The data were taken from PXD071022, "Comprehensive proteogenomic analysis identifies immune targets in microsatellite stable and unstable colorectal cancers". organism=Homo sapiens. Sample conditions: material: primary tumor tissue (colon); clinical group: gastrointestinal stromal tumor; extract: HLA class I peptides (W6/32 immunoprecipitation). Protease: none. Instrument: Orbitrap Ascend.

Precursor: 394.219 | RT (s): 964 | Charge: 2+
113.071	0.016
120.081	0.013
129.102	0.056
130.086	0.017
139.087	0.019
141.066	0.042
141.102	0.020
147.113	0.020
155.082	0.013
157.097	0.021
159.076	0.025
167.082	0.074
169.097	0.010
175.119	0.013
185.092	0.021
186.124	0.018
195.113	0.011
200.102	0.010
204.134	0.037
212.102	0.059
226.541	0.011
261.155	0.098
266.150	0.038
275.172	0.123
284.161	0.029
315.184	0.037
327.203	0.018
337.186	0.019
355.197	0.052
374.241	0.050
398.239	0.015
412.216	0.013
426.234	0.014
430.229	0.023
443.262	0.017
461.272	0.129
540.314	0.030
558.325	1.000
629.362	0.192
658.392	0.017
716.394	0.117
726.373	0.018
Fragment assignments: {"147.113": "y1+ +K", "204.134": "y2+ +G", "275.172": "y3+ +A", "374.241": "y4+ +V", "461.272": "y5+ +S", "558.325": "y6+ +P", "629.362": "y7+ +A", "315.184": "y7++", "716.394": "y8+ +S", "159.076": "b2+ +AS", "129.102": "y1-H2O+", "130.086": "y1-NH3+", "186.124": "y2-H2O+", "443.262": "y5-H2O+", "540.314": "y6-H2O+", "141.066": "b2-H2O+", "212.102": "b3-H2O+", "141.102": "internal-AP-CO", "157.097": "internal-PS-CO", "167.082": "internal-PS-H2O", "169.097": "internal-AP", "185.092": "internal-PS", "266.150": "internal-PSV-H2O", "284.161": "internal-PSV", "355.197": "internal-APSV"}
Best candidate: ASAPSVAGK
How sure: 0.99
Lower-ranked matches: -
Formula: C33H58N10O12
Bond coverage: 8 of 8
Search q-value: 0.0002
Organism: Homo sapiens
Measured neutral mass: 786.423 Da
Residues the ladder does not order: none